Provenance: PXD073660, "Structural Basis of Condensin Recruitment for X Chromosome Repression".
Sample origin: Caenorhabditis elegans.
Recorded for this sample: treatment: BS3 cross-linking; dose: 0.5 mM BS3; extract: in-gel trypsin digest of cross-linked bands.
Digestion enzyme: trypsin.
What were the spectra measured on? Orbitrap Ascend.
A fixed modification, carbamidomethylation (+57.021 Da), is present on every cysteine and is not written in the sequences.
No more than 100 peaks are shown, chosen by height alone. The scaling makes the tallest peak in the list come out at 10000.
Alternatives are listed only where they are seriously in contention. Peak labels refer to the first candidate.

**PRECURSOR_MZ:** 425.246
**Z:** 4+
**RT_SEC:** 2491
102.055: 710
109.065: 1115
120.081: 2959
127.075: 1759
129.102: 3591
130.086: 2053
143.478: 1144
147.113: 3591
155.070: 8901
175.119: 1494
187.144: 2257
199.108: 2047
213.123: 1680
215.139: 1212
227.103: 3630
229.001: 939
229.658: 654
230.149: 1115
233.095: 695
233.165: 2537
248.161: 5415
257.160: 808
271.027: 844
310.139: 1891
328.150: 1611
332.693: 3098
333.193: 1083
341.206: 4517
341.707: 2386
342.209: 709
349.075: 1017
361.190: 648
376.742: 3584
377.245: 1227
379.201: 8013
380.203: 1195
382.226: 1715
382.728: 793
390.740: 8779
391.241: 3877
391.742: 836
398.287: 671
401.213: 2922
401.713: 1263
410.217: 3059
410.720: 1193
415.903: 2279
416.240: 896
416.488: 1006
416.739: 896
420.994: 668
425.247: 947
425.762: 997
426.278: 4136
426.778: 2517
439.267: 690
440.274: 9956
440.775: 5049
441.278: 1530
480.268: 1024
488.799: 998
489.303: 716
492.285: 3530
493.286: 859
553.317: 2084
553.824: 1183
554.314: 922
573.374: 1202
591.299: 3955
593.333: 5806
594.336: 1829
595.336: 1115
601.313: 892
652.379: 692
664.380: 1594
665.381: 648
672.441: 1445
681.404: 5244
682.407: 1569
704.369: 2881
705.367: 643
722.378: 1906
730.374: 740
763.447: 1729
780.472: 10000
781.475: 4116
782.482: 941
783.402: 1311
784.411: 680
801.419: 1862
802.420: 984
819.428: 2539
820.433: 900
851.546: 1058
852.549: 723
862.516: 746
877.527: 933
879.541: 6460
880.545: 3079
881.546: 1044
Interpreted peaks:
  147.113 y1
  248.161 y2
  379.201 y3
  492.285 y4
  593.333 y5
  722.378 y6
  819.428 y7
  410.217 y7²⁺
  398.287 b3
  681.404 b6
  341.206 b6²⁺
  780.472 b7
  390.740 b7²⁺
  879.541 b8
  440.274 b8²⁺
  488.799 b9²⁺
  553.317 b10²⁺
  129.102 y1-H2O
  130.086 y1-NH3
  230.149 y2-H2O
  361.190 y3-H2O
  704.369 y6-H2O
  801.419 y7-H2O
  401.213 y7-H2O²⁺
  664.380 b6-NH3
  332.693 b6-NH3²⁺
  763.447 b7-NH3
  382.226 b7-NH3²⁺
  862.516 b8-NH3
  851.546 a8
  420.994 precursor-NH3⁴⁺
  425.247 precursor⁴⁺
  187.144 TI-CO internal
  199.108 PE-CO internal
  215.139 TI internal
  227.103 PE internal
  233.095 MT internal
  310.139 PET-H2O internal
  328.150 PET internal
  102.055 imm E
  333.193 b6-NH3²⁺ 13C
  341.707 b6²⁺ 13C
  342.209 b6²⁺ 13C2
  380.203 y3 13C
  382.728 b7-NH3²⁺ 13C
  391.241 b7²⁺ 13C
  391.742 b7²⁺ 13C2
  401.713 y7-H2O²⁺ 13C
  410.720 y7²⁺ 13C
  440.775 b8²⁺ 13C
  441.278 b8²⁺ 13C2
  489.303 b9²⁺ 13C
  493.286 y4 13C
  553.824 b10²⁺ 13C
  594.336 y5 13C
  595.336 y5 13C2
  665.381 b6-NH3 13C
  682.407 b6 13C
  705.367 y6-H2O 13C
  781.475 b7 13C
  782.482 b7 13C2
  802.420 y7-H2O 13C
  820.433 y7 13C
  852.549 a8 13C
  880.545 b8 13C
  881.546 b8 13C2
Best hit: KIRPADVVPETIMTK
Estimated confidence: very strong
Modifications: none | Theoretical neutral mass: 1696.9546 Da | Cleavages seen: 10 of 14 | Source protein: Condensin complex subunit dpy-26 (dpy-26, G5EGE9) | Protein positions: 39-53 | Neutral mass: 1696.955 Da | Order taken from the database: K1-R3, P4-D6